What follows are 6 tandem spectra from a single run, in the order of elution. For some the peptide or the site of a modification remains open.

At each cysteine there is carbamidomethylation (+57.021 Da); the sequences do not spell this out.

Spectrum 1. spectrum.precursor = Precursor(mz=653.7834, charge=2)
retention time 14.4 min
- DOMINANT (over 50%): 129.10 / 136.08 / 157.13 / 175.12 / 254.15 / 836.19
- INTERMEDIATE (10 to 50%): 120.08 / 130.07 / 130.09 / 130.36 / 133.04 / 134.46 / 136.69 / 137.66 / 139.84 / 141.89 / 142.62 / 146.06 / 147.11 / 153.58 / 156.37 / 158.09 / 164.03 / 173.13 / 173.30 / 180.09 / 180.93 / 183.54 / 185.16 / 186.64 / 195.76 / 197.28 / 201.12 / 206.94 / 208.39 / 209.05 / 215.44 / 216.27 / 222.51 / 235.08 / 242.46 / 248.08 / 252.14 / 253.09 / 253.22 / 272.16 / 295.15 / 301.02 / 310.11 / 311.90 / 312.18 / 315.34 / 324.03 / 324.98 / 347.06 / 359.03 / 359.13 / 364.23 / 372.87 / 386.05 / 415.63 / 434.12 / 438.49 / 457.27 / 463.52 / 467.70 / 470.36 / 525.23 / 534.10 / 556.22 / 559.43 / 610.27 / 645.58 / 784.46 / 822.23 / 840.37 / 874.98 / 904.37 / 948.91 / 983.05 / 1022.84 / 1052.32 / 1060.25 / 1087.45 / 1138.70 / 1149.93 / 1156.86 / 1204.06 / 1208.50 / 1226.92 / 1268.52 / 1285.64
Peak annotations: -
Putative IDs: not identified

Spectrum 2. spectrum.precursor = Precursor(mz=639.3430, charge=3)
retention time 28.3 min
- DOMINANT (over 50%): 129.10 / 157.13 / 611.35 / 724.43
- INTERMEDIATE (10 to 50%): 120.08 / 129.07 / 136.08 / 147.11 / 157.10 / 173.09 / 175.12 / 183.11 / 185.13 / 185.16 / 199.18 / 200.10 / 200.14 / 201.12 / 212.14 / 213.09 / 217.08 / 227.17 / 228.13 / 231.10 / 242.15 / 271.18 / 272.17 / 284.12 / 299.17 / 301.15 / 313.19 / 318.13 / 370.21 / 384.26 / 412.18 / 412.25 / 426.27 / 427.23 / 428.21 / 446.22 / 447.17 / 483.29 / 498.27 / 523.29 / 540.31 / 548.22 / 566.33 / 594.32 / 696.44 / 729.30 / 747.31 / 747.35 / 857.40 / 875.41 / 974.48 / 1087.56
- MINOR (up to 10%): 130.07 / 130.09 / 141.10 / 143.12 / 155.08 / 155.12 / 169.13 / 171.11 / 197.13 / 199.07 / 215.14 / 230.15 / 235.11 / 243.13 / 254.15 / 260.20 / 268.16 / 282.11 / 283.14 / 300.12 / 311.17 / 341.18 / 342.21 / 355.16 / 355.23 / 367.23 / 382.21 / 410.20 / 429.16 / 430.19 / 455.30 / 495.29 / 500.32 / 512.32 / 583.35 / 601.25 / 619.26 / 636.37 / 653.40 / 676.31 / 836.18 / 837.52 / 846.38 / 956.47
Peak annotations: 175.12 -> y1, 129.07 -> b2, 200.10 -> b3, 313.19 -> b4, 412.25 -> b5, 483.29 -> b6, 271.18 -> y2-NH3, 384.26 -> a5, 455.30 -> a6, 136.08 -> Imm-Y
Putative IDs:
1) AGAIVAPINYELTEEGIR | 0.55
2) none of these | 0.45

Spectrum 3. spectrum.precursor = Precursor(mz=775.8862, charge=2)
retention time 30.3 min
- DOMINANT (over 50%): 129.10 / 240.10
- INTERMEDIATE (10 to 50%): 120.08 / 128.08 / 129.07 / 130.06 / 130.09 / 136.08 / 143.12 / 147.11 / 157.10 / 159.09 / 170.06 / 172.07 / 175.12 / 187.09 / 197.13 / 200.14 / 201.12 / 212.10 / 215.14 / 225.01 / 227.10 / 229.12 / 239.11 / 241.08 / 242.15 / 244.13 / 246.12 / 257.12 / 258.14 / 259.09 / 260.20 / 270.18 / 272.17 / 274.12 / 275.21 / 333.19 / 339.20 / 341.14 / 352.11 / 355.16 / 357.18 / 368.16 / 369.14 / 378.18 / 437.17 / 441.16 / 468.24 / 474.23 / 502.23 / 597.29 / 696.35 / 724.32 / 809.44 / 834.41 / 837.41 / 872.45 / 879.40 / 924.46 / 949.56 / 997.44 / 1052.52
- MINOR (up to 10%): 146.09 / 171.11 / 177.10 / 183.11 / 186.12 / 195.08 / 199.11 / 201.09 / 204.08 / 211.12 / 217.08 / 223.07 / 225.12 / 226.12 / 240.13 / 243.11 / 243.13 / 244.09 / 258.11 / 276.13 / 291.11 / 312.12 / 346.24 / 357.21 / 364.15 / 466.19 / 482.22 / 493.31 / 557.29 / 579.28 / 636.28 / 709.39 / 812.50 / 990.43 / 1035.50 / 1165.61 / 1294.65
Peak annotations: -
Putative IDs: unassigned

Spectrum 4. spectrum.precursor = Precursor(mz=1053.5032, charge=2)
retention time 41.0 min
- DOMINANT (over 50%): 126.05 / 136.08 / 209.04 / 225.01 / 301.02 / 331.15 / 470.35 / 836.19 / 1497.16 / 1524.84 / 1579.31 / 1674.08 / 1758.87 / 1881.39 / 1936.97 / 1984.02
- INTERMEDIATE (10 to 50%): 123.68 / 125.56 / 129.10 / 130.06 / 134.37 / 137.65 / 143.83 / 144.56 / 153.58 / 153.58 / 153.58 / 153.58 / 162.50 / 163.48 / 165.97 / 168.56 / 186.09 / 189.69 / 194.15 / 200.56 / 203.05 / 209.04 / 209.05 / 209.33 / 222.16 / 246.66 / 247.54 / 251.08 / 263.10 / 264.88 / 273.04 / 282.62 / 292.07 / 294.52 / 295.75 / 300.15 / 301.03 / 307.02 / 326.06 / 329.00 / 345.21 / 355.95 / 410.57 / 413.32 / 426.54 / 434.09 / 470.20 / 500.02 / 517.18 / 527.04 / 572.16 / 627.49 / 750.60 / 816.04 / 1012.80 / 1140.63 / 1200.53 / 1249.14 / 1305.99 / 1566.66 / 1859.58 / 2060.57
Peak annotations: -
Putative IDs: no confident match

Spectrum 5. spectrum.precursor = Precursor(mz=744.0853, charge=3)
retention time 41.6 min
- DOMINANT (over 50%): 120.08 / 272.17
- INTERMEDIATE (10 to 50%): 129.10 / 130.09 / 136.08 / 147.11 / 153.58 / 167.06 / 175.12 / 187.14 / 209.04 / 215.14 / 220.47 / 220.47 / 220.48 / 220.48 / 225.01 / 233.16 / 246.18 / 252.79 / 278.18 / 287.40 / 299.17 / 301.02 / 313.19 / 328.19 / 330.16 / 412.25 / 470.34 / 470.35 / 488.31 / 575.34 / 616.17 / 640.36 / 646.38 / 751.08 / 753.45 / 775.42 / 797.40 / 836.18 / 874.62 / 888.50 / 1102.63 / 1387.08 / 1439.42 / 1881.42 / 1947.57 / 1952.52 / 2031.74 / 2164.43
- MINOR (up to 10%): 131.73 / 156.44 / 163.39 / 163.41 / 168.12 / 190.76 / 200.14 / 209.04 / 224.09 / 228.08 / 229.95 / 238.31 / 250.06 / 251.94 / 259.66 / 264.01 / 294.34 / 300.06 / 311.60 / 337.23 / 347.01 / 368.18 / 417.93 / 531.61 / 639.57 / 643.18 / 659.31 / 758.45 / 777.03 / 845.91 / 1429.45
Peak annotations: -
Putative IDs: none found

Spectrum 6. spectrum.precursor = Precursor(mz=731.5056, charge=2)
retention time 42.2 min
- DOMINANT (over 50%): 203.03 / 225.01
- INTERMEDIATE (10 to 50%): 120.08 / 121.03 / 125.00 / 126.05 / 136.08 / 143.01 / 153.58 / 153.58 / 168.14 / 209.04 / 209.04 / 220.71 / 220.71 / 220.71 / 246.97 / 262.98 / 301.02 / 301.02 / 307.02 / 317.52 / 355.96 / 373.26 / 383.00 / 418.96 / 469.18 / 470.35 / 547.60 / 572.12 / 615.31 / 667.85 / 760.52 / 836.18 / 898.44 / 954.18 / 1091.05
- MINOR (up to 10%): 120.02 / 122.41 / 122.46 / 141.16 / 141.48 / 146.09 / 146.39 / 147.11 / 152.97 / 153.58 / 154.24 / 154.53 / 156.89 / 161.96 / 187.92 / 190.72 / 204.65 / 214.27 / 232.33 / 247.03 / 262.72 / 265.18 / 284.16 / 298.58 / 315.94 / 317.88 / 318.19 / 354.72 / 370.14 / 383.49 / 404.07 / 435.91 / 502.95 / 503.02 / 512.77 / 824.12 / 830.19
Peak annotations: -
Putative IDs: unidentified

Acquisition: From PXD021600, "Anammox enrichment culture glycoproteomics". Organisms in this study: Candidatus Kuenenia stuttgartensis and Candidatus Brocadia sapporoensis. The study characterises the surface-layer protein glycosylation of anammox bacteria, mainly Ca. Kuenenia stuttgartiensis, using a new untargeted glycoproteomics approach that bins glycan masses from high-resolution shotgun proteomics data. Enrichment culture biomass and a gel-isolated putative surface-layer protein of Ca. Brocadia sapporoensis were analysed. Recorded for this sample: material: enrichment culture biomass. Proteins were proteolysed with trypsin. MS instrument: Q Exactive | fragmentation: HCD.